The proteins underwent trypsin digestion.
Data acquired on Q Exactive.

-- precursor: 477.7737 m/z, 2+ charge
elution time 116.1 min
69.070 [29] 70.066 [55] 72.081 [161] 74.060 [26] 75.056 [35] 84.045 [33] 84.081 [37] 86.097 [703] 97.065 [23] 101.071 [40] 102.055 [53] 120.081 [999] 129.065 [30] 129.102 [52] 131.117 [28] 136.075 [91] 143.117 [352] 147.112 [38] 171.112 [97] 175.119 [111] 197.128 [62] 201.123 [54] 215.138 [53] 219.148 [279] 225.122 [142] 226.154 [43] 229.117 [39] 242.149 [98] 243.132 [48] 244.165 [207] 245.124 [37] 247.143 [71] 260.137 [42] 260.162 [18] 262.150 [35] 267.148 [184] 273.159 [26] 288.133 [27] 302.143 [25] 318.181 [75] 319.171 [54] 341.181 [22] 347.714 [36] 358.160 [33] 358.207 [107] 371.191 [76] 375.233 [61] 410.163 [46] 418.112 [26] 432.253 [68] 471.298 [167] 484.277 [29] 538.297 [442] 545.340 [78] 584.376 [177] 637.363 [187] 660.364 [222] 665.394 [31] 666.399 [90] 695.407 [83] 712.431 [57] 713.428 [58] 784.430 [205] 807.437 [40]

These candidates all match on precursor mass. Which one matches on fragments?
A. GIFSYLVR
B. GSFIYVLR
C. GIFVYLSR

The peptide is GIFVYLSR (C). The counts of b and y ions that match are 5 for A, 1 for B and 8 for C.

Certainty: 0.99
Identified fragments:
* 175.12 = y1
* 262.15 = y2
* 375.23 = y3
* 538.30 = y4
* 637.36 = y5
* 784.43 = y6
* 171.11 = b2
* 318.18 = b3
* 245.12 = y2-NH3
* 358.21 = y3-NH3
* 143.12 = a2
* 201.12 = LS internal
* 219.15 = FV-CO internal
* 247.14 = FV internal
* 72.08 = immonium V
* 86.10 = immonium L/I
* 120.08 = immonium F
* 136.08 = immonium Y